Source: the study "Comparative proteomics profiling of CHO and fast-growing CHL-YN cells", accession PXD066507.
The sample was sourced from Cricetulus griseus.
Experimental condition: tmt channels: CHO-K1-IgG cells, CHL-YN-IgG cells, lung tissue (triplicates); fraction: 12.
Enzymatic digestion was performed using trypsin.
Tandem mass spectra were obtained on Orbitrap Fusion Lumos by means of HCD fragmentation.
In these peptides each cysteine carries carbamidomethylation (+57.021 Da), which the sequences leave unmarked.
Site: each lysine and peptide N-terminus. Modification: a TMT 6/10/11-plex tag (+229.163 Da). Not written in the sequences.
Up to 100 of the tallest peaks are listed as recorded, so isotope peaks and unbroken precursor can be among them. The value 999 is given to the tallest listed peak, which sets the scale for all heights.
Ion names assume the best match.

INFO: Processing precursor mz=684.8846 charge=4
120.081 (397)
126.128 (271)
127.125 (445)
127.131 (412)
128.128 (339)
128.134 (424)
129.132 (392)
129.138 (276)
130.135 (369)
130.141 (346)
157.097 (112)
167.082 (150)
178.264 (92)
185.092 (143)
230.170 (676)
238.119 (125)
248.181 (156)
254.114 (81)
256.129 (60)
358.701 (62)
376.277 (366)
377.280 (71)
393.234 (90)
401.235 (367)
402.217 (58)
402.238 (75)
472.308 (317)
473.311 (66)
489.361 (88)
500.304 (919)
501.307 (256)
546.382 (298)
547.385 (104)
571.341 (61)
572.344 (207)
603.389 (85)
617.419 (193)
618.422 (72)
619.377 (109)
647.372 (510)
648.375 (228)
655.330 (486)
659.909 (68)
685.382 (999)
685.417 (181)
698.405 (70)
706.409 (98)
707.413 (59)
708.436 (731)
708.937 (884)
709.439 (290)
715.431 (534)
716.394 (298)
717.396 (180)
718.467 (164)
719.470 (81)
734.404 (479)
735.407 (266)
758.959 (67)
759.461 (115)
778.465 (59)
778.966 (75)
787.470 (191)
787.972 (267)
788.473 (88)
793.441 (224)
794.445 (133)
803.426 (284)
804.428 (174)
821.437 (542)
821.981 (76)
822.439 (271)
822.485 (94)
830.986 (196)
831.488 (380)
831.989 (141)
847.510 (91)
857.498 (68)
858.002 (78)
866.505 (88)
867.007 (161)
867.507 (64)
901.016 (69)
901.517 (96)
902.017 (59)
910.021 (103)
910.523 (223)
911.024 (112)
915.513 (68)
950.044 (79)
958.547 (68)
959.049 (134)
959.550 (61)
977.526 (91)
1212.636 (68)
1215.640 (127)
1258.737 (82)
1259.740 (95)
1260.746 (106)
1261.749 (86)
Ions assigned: 376.277 (y1 +K), 489.361 (y2 +L), 546.382 (y3 +G), 617.419 (y4 +A), 718.467 (y5 +T), 847.510 (y6 +E), 659.909 (y8^2 +NK), 708.436 (y9^2 +P), 758.959 (y10^2 +T), 787.470 (y11^2 +G), 830.986 (y12^2 +S), 866.505 (y13^2 +A), 910.021 (y14^2 +S), 958.547 (y15^2 +P), 401.235 (b2 +GN), 500.304 (b3 +V), 647.372 (b4 +F), 734.404 (b5 +S), 821.437 (b6 +S), 778.465 (y11-H2O^2), 821.981 (y12-H2O^2), 857.498 (y13-H2O^2), 901.016 (y14-H2O^2), 716.394 (b5-H2O), 803.426 (b6-H2O), 472.308 (a3), 619.377 (a4), 706.409 (a5), 793.441 (a6), 157.097 (int(SP-CO)), 167.082 (int(SP-H2O)), 185.092 (int(SP)), 238.119 (int(PSA-H2O)), 256.129 (int(PSA)), 698.405 (int(PNKE)), 120.081 (immonium F), 230.170 (intact tag), 126.128 (reporter ion), 127.125 (reporter ion), 127.131 (reporter ion), 128.128 (reporter ion), 128.134 (reporter ion), 129.132 (reporter ion), 129.138 (reporter ion), 130.135 (reporter ion), 130.141 (reporter ion), 377.280 (y1 M+1), 402.238 (b2 M+1), 473.311 (a3 M+1), 501.307 (b3 M+1), 547.385 (y3 M+1), 618.422 (y4 M+1), 648.375 (b4 M+1), 707.413 (a5 M+1), 708.937 (y9^2 M+1), 709.439 (y9^2 M+2), 717.396 (b5-H2O M+1), 719.470 (y5 M+1), 735.407 (b5 M+1), 759.461 (y10^2 M+1), 778.966 (y11-H2O^2 M+1), 787.972 (y11^2 M+1), 788.473 (y11^2 M+2), 794.445 (a6 M+1), 804.428 (b6-H2O M+1), 822.439 (b6 M+1), 822.485 (y12-H2O^2 M+1), 831.488 (y12^2 M+1), 831.989 (y12^2 M+2), 858.002 (y13-H2O^2 M+1), 867.007 (y13^2 M+1), 867.507 (y13^2 M+2), 901.517 (y14-H2O^2 M+1), 902.017 (y14-H2O^2 M+2), 910.523 (y14^2 M+1), 911.024 (y14^2 M+2), 959.049 (y15^2 M+1), 959.550 (y15^2 M+2)
Likeliest peptide: GNVFSSPSASGTPNKETAGLK
Probability: 99%
Mods: only the fixed ones; Formula: C111[13C]12H201N28[15N]3O38; Intensity explained: 82%; Bonds covered: 18 of 20; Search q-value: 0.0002; Neutral mass: 2735.509 Da